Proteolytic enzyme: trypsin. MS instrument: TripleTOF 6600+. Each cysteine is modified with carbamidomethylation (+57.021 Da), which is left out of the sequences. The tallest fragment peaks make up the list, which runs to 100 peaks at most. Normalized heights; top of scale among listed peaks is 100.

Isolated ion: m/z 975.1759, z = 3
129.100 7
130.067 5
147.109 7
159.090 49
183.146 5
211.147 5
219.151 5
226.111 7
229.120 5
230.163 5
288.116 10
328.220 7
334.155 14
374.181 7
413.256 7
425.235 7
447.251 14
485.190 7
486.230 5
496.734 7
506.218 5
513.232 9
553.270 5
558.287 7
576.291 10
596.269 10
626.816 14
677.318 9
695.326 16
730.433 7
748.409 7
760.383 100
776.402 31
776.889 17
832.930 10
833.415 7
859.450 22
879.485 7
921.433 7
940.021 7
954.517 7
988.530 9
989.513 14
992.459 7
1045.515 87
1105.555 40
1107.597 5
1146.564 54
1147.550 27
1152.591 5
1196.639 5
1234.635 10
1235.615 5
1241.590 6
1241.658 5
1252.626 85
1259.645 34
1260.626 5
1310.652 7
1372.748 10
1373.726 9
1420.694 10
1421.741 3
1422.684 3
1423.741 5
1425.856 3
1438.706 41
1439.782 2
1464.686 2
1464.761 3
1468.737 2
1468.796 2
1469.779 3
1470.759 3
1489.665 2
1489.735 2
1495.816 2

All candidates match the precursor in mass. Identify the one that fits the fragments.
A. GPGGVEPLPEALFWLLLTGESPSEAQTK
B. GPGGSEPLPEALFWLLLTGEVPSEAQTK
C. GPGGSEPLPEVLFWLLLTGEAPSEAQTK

B, sequence GPGGSEPLPEALFWLLLTGEVPSEAQTK.

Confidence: high, 95%
Labelled peaks: 447.251 is y4, 576.291 is y5, 760.383 is y7, 859.450 is y8, 1045.515 is y10, 1146.564 is y11, 1259.645 is y12, 1372.748 is y13, 485.190 is b6, 695.326 is b8, 921.433 is b10, 992.459 is b11, 1105.555 is b12, 1252.626 is b13, 1438.706 is b14, 558.287 is y5-H2O, 486.230 is y9-NH3++, 1241.658 is y12-H2O, 1468.796 is y14-NH3, 677.318 is b8-H2O, 1420.694 is b14-H2O, 229.120 is internal EV, 288.116 is internal TGE, 328.220 is internal LLT, 334.155 is internal FW, 413.256 is internal WLL, 513.232 is internal PSEAQ, 159.090 is Imm-W